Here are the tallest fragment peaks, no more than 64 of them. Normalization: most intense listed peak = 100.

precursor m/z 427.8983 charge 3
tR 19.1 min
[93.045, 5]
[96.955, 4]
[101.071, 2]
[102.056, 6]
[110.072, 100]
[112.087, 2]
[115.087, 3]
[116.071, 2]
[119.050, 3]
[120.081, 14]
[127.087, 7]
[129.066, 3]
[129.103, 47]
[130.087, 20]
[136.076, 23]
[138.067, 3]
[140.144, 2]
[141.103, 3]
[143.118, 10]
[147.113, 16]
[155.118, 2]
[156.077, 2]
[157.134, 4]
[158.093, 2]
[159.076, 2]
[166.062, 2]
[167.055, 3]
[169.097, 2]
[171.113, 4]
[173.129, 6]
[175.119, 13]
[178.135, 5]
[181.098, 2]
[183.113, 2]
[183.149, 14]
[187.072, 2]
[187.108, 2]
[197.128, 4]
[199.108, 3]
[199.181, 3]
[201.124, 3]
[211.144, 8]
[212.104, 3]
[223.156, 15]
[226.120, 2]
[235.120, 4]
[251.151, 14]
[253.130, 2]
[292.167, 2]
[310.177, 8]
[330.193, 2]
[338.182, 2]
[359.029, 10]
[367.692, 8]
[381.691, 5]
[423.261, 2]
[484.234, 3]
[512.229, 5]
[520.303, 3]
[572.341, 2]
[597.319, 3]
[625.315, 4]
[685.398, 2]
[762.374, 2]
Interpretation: HLSC[Propionamide]LHPIYK
Probability: 90%
Formula: C59H92N16O14S
Calculated mass: 1280.6700 Da
Precursor error: +2.4 ppm
Intensity explained: 66%
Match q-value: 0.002
Measured neutral mass: 1280.673 Da
Residues the ladder does not order: H1-L2
Matched peaks: 110.072: imm(H) | 129.103: y1-H2O | 130.087: y1-NH3 | 136.076: imm(Y) | 147.113: y1 | 173.129: int(LS-CO) | 183.113: int(LS-H2O) | 183.149: int(PI-CO) | 201.124: int(LS) | 211.144: int(PI) | 223.156: a2 | 235.120: int(HP) | 251.151: b2 | 292.167: y2-H2O | 310.177: y2 | 338.182: b3 | 381.691: b6 2+ | 423.261: y3 | 484.234: a4 | 512.229: b4 | 597.319: a5 | 625.315: b5 | 762.374: b6

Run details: For digestion, trypsin was used. Fragmentation used: HCD.